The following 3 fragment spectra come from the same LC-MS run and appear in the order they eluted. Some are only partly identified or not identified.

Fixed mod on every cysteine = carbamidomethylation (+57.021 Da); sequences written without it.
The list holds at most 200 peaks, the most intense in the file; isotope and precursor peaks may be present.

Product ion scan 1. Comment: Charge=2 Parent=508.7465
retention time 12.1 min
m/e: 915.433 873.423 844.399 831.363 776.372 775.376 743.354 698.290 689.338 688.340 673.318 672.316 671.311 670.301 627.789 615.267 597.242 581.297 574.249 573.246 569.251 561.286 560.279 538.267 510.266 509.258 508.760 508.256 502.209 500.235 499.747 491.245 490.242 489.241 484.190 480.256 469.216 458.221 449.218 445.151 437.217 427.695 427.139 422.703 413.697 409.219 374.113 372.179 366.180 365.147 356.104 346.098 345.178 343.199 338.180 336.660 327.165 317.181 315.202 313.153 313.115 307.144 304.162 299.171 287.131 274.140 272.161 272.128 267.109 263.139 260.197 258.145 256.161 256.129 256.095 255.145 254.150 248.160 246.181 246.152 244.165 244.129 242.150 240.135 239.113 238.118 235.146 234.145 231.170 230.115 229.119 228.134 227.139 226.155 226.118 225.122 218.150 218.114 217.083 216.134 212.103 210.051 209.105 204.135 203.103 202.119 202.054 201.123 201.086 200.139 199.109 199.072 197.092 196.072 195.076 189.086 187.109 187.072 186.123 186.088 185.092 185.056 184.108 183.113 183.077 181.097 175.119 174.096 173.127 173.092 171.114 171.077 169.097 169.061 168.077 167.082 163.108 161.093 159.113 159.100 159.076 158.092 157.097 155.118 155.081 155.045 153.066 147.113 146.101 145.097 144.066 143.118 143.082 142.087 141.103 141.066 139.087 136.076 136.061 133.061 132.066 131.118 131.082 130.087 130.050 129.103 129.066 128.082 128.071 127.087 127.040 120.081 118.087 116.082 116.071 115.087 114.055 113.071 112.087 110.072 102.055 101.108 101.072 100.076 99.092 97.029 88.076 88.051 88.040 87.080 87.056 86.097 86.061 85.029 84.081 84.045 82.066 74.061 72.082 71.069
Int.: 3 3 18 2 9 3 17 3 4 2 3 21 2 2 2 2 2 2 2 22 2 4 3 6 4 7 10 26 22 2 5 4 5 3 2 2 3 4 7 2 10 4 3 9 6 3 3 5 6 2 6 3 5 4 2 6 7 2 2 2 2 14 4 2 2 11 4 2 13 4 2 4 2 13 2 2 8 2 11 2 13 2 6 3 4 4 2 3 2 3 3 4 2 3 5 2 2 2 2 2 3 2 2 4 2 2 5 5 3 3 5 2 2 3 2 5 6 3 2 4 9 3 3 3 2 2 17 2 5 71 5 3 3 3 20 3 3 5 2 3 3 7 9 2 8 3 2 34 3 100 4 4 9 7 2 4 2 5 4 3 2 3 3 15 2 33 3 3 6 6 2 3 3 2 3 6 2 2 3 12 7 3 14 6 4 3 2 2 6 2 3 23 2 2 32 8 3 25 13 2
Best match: no confident match

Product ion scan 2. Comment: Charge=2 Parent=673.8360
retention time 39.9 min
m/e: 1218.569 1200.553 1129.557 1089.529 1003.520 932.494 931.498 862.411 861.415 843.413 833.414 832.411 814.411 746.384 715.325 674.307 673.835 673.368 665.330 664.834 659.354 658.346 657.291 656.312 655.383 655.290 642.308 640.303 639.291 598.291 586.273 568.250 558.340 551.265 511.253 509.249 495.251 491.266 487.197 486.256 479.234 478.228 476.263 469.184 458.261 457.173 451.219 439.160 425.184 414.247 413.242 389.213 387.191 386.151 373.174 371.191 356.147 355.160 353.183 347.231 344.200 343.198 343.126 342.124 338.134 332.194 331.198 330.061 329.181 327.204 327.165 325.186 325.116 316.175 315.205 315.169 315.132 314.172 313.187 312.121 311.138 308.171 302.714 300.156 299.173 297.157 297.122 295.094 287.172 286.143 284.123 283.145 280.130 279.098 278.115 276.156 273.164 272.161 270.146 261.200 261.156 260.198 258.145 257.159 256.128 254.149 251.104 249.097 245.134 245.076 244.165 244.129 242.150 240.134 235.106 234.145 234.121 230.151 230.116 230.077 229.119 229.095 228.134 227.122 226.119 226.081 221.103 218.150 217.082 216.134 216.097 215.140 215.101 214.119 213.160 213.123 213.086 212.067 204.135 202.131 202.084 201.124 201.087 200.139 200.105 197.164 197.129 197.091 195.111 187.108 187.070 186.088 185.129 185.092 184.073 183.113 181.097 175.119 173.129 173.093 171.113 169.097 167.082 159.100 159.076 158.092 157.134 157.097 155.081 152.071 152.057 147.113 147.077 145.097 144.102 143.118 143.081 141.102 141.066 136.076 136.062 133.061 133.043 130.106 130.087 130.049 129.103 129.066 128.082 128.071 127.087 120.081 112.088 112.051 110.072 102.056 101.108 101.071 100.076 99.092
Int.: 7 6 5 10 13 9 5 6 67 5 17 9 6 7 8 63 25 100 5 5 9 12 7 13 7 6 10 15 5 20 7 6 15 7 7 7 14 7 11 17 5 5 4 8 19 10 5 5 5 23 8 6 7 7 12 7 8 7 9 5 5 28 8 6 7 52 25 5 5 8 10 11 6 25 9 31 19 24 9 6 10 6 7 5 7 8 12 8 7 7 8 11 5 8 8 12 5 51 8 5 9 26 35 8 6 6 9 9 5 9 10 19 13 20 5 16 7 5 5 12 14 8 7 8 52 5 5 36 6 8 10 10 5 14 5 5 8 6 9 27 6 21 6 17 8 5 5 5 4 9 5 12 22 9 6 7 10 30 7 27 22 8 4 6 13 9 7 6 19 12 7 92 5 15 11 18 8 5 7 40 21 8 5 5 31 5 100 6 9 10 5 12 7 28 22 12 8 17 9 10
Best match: KEDIPGCATVEK [likely]
What each peak is: 101.11 -> a1, 102.06 -> immonium E, 129.10 -> y1-H2O, 130.09 -> y1-NH3, 130.11 -> y1-H2O M+1, 133.04 -> immonium C(cam), 147.11 -> y1, 230.15 -> a2, 240.13 -> b2-H2O, 258.15 -> b2, 276.16 -> y2, 355.16 -> b3-H2O, 356.15 -> b3-NH3, 373.17 -> b3, 458.26 -> y4-H2O, 486.26 -> b4, 664.83 -> prec-H2O++, 665.33 -> prec-H2O++ M+1, 673.84 -> prec++, 861.42 -> y8, 862.41 -> y8 M+1, 1089.53 -> y10, 1200.55 -> b11, 1218.57 -> y11

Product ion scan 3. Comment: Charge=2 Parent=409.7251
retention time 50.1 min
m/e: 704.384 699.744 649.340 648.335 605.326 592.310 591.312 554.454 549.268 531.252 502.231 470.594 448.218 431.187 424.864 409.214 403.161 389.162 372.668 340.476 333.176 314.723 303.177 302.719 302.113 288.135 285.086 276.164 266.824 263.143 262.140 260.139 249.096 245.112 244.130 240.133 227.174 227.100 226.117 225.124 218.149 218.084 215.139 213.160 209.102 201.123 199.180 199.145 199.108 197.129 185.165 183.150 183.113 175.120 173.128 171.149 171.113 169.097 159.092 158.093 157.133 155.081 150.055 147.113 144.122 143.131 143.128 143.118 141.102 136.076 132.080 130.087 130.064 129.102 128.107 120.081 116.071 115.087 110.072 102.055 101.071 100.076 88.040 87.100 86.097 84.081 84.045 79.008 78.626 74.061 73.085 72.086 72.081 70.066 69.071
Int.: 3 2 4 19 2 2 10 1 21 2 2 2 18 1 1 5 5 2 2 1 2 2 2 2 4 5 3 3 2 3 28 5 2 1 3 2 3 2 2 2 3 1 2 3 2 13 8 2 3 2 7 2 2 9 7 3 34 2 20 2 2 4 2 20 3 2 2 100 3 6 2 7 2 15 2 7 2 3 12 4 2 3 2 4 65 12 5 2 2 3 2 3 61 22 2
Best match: AVVTWDK [likely]
What each peak is: 72.08 -> immonium V, 73.09 -> immonium V M+1, 74.06 -> immonium T, 84.08 -> immonium K-NH3, 88.04 -> immonium D, 129.10 -> y1-H2O, 130.09 -> y1-NH3, 143.12 -> a2, 144.12 -> a2 M+1, 147.11 -> y1, 159.09 -> immonium W, 171.11 -> b2, 171.15 -> int VV-CO, 173.13 -> int VT-CO, 183.11 -> int VT-H2O, 199.15 -> int VV, 201.12 -> int VT, 244.13 -> y2-H2O, 245.11 -> y2-NH3, 260.14 -> int TW-CO, 262.14 -> y2, 263.14 -> y2 M+1, 288.14 -> int TW, 302.11 -> int WD, 403.16 -> int TWD, 448.22 -> y3, 502.23 -> int VTWD, 531.25 -> y4-H2O, 549.27 -> y4, 648.34 -> y5, 649.34 -> y5 M+1

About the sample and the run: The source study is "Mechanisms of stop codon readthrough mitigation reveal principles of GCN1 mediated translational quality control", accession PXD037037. The study covers Caenorhabditis elegans and Homo sapiens. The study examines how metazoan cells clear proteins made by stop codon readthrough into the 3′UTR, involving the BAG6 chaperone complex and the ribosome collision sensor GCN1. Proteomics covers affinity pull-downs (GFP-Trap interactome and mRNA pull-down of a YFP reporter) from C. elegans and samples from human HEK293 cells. Proteolysis: trypsin. The measurements used Q Exactive HF as the mass spectrometer and HCD for fragmentation.